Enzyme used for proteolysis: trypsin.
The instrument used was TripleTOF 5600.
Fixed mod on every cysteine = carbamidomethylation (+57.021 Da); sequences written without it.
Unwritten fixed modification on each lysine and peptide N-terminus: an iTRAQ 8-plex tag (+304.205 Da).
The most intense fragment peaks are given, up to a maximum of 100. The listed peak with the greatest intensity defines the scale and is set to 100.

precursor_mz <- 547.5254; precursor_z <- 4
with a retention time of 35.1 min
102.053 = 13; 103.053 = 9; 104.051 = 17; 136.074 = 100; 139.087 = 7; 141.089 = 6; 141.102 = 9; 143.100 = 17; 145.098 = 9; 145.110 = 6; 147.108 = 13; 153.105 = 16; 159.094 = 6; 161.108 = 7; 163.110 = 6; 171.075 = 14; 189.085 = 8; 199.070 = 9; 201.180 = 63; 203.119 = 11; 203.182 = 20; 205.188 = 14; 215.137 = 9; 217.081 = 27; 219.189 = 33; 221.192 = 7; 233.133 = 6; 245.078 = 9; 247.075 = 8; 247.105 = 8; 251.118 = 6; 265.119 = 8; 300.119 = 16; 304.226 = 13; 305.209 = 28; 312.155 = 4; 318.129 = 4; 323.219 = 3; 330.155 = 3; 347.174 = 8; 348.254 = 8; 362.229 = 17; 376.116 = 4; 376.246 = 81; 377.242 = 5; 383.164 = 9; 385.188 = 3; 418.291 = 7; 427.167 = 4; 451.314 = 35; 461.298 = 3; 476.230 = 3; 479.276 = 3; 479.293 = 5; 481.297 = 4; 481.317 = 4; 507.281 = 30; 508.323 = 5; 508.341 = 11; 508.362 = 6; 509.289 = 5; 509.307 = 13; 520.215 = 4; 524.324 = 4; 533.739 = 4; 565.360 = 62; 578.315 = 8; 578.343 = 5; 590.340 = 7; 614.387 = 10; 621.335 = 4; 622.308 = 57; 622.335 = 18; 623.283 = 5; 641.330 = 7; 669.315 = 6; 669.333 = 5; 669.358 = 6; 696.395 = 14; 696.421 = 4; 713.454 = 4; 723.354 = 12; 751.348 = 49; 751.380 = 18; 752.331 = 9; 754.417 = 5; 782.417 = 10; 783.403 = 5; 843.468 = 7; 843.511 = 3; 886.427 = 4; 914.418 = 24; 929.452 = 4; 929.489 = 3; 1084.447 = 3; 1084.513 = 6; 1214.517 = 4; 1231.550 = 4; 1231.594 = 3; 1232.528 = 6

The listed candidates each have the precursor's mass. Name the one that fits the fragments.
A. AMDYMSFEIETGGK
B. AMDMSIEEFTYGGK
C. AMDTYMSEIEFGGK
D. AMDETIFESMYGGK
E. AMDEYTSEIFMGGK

Candidate E.

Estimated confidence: high
Fragment matches: 102.05: E immonium, 104.05: M immonium, 136.07: Y immonium, 171.08: internal TS-H2O, 189.09: internal TS, 199.07: internal SE-H2O, 217.08: internal SE, 247.08: internal MD, 247.11: internal YT-H2O, 265.12: internal YT, 300.12: internal TSE-H2O, 305.21: cleaved tag, 318.13: internal TSE, 348.25: a1, 376.12: internal MDE, 376.25: b1, 451.31: y1, 479.29: a2, 507.28: b2, 508.34: y2, 565.36: y3, 578.32: y8-NH3++, 622.31: b3, 696.40: y4, 751.35: b4, 783.40: y11++, 843.47: y5, 886.43: a5, 914.42: b5, 1084.51: b7-H2O, 1231.55: b8